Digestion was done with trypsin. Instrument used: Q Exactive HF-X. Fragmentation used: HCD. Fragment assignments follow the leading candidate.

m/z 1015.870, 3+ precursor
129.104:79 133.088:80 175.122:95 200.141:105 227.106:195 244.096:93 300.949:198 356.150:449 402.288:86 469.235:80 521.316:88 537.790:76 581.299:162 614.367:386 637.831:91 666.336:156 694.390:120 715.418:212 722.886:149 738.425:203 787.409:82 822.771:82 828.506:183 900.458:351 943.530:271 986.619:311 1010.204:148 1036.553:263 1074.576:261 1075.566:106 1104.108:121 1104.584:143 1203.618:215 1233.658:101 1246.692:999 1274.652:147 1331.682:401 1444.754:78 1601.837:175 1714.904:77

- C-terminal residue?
  The residue is arginine (R).

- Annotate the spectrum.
  y1 = 175.12; y3 = 402.29; y5 = 614.37; y6 = 715.42; y7 = 828.51; y8 = 943.53; y9 = 1074.58; y9^2 = 537.79; y10 = 1203.62; y11 = 1274.65; y11^2 = 637.83; y12 = 1331.68; y12^2 = 666.34; y13 = 1444.75; y13^2 = 722.89; y14^2 = 787.41; y16^2 = 900.46; b5 = 581.30; b6 = 694.39; b9 = 1036.55; b11 = 1246.69; b14 = 1601.84; p-NH3^3 = 1010.20; int. EP = 227.11; int. QD = 244.10; int. PEE = 356.15; int. LPEE = 469.24

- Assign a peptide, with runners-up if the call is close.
  1. (pyro)-QLLQDLGREPLPEEIGAEMDLTPDKVR (99%)

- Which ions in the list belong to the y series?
  y1, y3, y5, y6, y7, y8, y9, y10, y11, y12, y13, y14 and y16.